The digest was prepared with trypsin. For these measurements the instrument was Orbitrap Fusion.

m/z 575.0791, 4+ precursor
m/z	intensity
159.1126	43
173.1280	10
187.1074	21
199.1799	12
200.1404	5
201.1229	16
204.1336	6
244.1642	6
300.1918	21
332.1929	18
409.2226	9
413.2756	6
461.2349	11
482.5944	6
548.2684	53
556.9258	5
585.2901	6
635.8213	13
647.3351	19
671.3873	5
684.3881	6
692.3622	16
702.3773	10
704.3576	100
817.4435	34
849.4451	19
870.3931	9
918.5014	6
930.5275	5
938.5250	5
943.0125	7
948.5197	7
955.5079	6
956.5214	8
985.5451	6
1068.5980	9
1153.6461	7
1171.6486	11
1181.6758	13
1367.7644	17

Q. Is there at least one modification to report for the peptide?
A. Negative.

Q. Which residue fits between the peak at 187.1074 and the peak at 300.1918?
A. The observed gap, 113.0844, agrees with the residue mass of leucine or isoleucine (L/I), 113.0841.

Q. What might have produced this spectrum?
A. SVLLTAEELKSPVILGVSEGAGK
Confidence in the match: 99%
Next best: none

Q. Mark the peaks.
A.
  159.1126 a2
  187.1074 b2
  204.1336 y2
  300.1918 b3
  332.1929 y4
  409.2226 y9++
  413.2756 b4
  461.2349 y5
  548.2684 y6
  647.3351 y7
  671.3873 y14++
  684.3881 b13++
  704.3576 y8
  817.4435 y9
  930.5275 y10
  938.5250 b9-H2O
  943.0125 y19++
  956.5214 b9
  1153.6461 b11-H2O
  1171.6486 b11
  1367.7644 b13

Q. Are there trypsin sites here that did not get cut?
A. 1 in total, after K10.